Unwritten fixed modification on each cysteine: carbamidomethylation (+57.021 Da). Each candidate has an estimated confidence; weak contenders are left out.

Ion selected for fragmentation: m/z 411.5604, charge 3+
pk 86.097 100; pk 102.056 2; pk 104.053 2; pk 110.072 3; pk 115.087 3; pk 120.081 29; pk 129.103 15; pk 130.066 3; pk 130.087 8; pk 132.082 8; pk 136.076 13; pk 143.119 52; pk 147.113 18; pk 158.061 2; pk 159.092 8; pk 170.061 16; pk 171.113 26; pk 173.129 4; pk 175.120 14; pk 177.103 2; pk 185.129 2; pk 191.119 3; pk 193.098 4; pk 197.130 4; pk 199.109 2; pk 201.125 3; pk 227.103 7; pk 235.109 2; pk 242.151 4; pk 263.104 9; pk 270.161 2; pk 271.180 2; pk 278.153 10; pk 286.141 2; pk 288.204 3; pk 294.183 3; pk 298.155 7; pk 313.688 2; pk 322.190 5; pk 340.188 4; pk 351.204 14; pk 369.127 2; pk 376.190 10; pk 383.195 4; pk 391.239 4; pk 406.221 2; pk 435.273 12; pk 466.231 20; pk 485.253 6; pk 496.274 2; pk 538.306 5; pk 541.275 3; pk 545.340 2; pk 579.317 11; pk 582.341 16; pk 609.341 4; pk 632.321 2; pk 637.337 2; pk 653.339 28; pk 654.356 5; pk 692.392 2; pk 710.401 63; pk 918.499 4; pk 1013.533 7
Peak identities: {"y1 +K": 147.11, "y2 +F": 294.18, "y3 +G": 351.20, "y4 +D": 466.23, "y5 +L": 579.32, "y6 +I": 692.39, "y8 +PE": 918.50, "b4": 541.28, "b5 +I": 654.36, "y1-H2O": 129.10, "y1-NH3": 130.09, "b2-NH3": 298.16, "b5-NH3": 637.34, "internal-LDG": 286.14, "internal-PEI": 340.19, "imm L/I": 86.10, "imm E": 102.06, "imm F": 120.08, "imm W": 159.09}
Assignment: WKPEILDGFK (99%)
PTMs: none | Molecular formula: C60H89N13O15 | Theoretical neutral mass: 1231.6601 Da | Mass error: -0.6 ppm | Explained intensity: 40% | Backbone bonds with an ion: 7 of 9 | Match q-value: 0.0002 | From protein: Oligoribonuclease (orn, A0AAW6NKM5) | Residues whose order the peaks leave open: W1-K2, P3-E4

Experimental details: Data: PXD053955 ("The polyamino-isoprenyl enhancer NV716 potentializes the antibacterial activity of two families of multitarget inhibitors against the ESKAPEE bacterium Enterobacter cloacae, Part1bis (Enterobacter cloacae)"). The sample was prepared from Enterobacter cloacae. Experimental condition: strain: ATCC 23355; material: cell lysate; extract: streptavidin enrichment of click-labelled proteins. Digest: trypsin. Data acquired on Q Exactive Plus. Fragment m/z values are singly charged equivalents where a charge could be assigned, and as recorded otherwise.